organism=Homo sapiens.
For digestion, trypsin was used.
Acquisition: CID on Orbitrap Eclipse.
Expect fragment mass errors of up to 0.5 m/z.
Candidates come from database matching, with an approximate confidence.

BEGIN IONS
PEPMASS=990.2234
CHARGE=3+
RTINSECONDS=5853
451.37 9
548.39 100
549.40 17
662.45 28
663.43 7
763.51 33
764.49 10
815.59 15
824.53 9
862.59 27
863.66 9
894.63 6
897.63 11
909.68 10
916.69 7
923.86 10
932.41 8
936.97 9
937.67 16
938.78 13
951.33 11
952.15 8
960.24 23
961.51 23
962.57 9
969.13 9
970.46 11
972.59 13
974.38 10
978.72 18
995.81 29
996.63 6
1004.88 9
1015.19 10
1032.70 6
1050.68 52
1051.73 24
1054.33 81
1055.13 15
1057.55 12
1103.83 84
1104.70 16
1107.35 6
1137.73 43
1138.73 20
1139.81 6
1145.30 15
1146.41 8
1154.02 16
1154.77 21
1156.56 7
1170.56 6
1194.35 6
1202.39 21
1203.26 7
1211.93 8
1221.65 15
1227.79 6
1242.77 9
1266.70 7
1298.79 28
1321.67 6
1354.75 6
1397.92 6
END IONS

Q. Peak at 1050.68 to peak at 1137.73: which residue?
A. Observed difference: 87.05. Matching residue: serine (S). Residue mass: 87.03.

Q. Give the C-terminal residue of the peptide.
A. Lysine, symbol K.

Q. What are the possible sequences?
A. (+304.21)-YTIAALLSPYSYSTTAVVTNPK(+304.21), confident

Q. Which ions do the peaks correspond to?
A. 451.37 [y1], 548.39 [y2], 662.45 [y3], 763.51 [y4], 862.59 [y5], 961.51 [y6], 1321.67 [y10], 916.69 [y14^2+], 824.53 [b5], 937.67 [b6], 1050.68 [b7], 1137.73 [b8], 1397.92 [b10], 969.13 [b15^2+], 1004.88 [b16^2+], 1054.33 [b17^2+], 1103.83 [b18^2+], 1154.02 [b19^2+], 815.59 [b12-H2O^2+], 1145.30 [b19-H2O^2+], 1202.39 [b20-H2O^2+], 909.68 [b14-H2O^2+ or a6], 960.24 [y15^2+ or b15-H2O^2+], 549.40 [y2 M+1], 663.43 [y3 M+1], 764.49 [y4 M+1], 863.66 [y5 M+1], 962.57 [y6 M+1], 1051.73 [b7 M+1], 1138.73 [b8 M+1]

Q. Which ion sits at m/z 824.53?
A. Peak m/z 824.53 -> b5: the first 5 residues (YTIAA), charge 1+.